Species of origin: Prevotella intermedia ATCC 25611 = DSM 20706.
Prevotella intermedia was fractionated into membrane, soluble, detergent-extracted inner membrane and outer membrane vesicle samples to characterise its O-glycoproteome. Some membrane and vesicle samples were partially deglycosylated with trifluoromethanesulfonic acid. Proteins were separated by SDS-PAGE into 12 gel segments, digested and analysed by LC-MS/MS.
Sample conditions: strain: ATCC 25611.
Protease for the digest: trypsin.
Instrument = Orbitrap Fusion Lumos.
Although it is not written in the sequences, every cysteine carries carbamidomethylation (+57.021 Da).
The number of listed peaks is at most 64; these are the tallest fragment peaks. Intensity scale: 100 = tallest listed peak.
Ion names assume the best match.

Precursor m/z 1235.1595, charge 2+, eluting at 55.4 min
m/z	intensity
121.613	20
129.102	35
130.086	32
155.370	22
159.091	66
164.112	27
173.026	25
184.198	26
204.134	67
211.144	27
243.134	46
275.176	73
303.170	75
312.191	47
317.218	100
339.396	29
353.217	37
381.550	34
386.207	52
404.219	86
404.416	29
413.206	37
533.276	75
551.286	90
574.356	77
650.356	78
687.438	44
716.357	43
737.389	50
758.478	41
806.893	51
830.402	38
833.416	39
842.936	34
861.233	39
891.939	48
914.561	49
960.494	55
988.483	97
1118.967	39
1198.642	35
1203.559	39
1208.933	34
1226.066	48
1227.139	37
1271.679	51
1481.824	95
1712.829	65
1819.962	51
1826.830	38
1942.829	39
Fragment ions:
129.102,y1-H2O
130.086,y1-NH3
204.134,y2
211.144,int. PL
275.176,a2
303.170,b2
317.218,y3
386.207,b3-H2O
404.219,b3
533.276,b4-H2O
551.286,b4
574.356,y6
650.356,b5
687.438,y7
737.389,b6
758.478,y8
806.893,b15++
833.416,b7-H2O
891.939,b17++
914.561,y10
960.494,a8
988.483,b8
1198.642,b10
1271.679,y14
1481.824,y16
1819.962,y19
Likeliest peptide: [+26.0157]-LYTFVSNHPLGGQDGVALGSIIGK
Confidence in the match: strong, 90%
Other possibilities: -
Mods: an acetaldehyde adduct on the N-terminus
Cleavages seen: 14 of 23
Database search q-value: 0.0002
Measured neutral mass: 2468.304 Da
Residues the ladder does not order: L1-Y2, N7-H8, P9-L10, G11-D14, G19-I21, G23-K24